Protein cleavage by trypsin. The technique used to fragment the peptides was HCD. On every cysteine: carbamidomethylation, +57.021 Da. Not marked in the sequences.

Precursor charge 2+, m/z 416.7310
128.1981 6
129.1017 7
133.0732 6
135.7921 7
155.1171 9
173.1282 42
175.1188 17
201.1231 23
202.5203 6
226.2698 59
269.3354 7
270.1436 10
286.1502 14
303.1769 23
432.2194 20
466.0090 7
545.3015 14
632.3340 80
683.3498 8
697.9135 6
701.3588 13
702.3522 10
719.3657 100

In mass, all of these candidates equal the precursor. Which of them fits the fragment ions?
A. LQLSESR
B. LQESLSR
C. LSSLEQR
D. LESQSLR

The answer is C. Totals of matched b and y ions: 2 for A, 2 for B, 7 for C and 2 for D.

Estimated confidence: 99%
Explained peaks: 175.1188: y1, 303.1769: y2, 432.2194: y3, 545.3015: y4, 632.3340: y5, 719.3657: y6, 201.1231: b2, 286.1502: y2-17, 701.3588: y6-18, 270.1436: b3-18, 173.1282: a2